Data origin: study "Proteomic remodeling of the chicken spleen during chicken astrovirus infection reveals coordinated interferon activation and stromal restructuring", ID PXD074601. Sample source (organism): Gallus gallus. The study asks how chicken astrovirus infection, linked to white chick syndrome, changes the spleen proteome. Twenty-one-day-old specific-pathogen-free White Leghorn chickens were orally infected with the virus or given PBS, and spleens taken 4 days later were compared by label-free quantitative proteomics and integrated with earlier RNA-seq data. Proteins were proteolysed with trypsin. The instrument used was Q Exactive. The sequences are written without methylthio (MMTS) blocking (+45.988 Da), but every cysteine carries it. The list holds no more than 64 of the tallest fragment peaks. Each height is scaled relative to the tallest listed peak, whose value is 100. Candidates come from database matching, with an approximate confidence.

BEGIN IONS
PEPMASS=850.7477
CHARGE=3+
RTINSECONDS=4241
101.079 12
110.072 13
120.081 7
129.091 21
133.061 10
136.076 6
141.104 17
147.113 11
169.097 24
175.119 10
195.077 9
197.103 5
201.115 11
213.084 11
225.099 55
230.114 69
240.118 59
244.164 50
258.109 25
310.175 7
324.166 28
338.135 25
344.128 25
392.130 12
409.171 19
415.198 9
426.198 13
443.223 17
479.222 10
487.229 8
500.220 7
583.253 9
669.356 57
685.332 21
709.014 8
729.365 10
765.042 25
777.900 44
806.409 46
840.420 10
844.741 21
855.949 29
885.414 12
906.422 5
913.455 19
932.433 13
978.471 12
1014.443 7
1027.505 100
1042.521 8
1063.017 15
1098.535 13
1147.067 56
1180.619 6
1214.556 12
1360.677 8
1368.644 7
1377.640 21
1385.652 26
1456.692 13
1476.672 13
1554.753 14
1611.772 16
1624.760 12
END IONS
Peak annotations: 147.113 -> y1 +K; 244.164 -> y2 +P; 669.356 -> y6; 1360.677 -> y12; 729.365 -> y13^2 +P; 777.900 -> y14^2 +P; 806.409 -> y15^2 +G; 855.949 -> y16^2 +V; 913.455 -> y17^2 +D; 1027.505 -> y19^2 +PM; 1063.017 -> y20^2 +A; 1098.535 -> y21^2 +A; 1147.067 -> y22^2 +P; 765.042 -> y22^3; 258.109 -> b2 +QE; 426.198 -> b4 +PA; 338.135 -> b3-NH3; 409.171 -> b4-NH3; 479.222 -> b5-H2O; 1554.753 -> b15-H2O; 932.433 -> b18-H2O^2; 230.114 -> a2; 844.741 -> parent-H2O^3; 141.104 -> PA-CO internal; 169.097 -> PA internal; 344.128 -> PMD internal; 500.220 -> PMDVG internal; 583.253 -> PAAPMD internal
Proposed peptide: QEPAAPMDVGPPPERPPDPEAQPK
Confidence in the match: 0.99
PTMs: none
Calculated mass: 2549.2220 Da
Mass error: -0.3 ppm
Explained intensity: 60%
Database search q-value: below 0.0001
Neutral mass: 2549.221 Da
Order not fixed by the main ion series: Q1-E2, P6-M7, P13-D18, P19-Q22